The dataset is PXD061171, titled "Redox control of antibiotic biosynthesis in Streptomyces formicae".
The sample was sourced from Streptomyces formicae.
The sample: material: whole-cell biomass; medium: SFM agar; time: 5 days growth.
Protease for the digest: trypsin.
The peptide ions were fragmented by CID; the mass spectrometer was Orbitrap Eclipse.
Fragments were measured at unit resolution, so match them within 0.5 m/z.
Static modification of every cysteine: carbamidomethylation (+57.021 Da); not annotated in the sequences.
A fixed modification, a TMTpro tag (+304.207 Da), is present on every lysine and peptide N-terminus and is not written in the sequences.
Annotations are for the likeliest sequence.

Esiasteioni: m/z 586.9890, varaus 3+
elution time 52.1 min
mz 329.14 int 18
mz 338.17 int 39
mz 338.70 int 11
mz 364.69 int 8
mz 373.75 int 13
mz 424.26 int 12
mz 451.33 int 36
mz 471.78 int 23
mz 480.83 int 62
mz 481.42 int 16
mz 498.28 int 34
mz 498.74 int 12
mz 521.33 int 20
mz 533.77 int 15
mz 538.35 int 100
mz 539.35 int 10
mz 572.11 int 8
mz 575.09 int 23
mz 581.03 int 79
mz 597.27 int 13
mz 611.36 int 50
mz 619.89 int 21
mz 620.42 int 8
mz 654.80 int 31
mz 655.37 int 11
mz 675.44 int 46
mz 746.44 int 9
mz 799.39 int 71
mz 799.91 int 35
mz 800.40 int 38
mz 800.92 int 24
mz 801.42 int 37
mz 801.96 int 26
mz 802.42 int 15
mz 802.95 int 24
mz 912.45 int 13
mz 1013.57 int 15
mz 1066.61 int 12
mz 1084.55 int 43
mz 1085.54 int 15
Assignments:
| m/z | ion |
|---|---|
| 338.17 | y3++ |
| 373.75 | y4++ |
| 424.26 | y5++ |
| 451.33 | y1 |
| 471.78 | y6-H2O++ |
| 480.83 | y6++ |
| 498.28 | b6-H2O++ |
| 521.33 | b2 |
| 533.77 | b7-H2O++ |
| 538.35 | y2 |
| 539.35 | y2 13C |
| 581.03 | p-H2O+++ |
| 611.36 | b8++ |
| 619.89 | y8++ |
| 654.80 | b9++ |
| 675.44 | y3 |
| 746.44 | y4 |
| 799.39 | b4 |
| 912.45 | b5 |
| 1013.57 | b6 |
| 1084.55 | b7 |
| 1085.54 | b7 13C |
Top candidate: TDYDLTAHSK
Confidence: very high
Modified residues: only the fixed ones
Elemental formula: C65[13C]14H125N15[15N]4O25
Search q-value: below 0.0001
Protein: Glycine--tRNA ligase (glyQS, A0A291Q815)
Protein positions: 289-298
Neutral mass: 1757.945 Da
Residues the ladder does not order: T1-D2, Y3-D4